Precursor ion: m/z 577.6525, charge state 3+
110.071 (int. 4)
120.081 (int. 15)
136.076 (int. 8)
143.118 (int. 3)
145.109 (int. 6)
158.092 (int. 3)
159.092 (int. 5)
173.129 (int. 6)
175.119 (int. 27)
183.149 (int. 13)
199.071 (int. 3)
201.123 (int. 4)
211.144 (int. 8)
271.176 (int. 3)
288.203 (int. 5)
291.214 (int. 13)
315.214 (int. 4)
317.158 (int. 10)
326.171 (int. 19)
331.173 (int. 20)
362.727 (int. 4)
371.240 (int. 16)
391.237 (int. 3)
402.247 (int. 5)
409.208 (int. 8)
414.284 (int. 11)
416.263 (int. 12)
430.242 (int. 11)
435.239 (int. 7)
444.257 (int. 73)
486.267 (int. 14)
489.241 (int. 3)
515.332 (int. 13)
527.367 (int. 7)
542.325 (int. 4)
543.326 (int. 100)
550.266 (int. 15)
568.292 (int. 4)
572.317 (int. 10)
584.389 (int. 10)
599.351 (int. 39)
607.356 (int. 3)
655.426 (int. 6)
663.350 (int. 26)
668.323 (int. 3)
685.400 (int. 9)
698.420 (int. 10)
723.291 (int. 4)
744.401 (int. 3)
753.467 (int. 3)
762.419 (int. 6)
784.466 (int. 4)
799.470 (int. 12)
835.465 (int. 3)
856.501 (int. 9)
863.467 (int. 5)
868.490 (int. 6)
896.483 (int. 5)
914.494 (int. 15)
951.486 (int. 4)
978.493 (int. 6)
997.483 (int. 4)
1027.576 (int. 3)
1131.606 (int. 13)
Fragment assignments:
175.119: y1 +R
288.203: y2 +L
435.239: y3 +M(ox)
550.266: y4 +D
663.350: y5 +L
762.419: y6 +V
863.467: y7 +T
978.493: y8 +D
331.173: b2 +(itraq4)-GE
444.257: b3 +L
543.326: b4 +V
753.467: b6 +PL
868.490: b7 +D
158.092: y1-NH3
271.176: y2-NH3
371.240: y3-CH4SO
486.267: y4-CH4SO
599.351: y5-CH4SO
698.420: y6-CH4SO
744.401: y6-H2O
799.470: y7-CH4SO
914.494: y8-CH4SO
1027.576: y9-CH4SO
416.263: a3
515.332: a4
173.129: internal-TV-CO
183.149: internal-PL-CO
201.123: internal-TV
211.144: internal-PL
326.171: internal-PLD
489.241: internal-LDM(ox)L
145.109: whole tag
Proposed peptides:
#1 (itraq4)-GELVPLDTVLDM(ox)LR	confident, 99%
Modified residues: an iTRAQ 4-plex tag on the N-terminus and oxidation on M12; Chemical formula: C73[13C]3H131N18[15N]O24S; Error: -2.8 ppm; Cleavages seen: 11 of 13; Precursor neutral mass: 1729.936 Da; Order taken from the database: G1-E2, P5-L6

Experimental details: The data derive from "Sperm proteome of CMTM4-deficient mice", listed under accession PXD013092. The biological material was derived from Mus musculus. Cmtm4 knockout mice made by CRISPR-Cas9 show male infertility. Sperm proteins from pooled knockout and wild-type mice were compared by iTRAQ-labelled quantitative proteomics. The sample: material: sperm; itraq mix: Cmtm4 knockout and wild type. The peptides come from proteins digested with trypsin. Spectrometer: Q Exactive.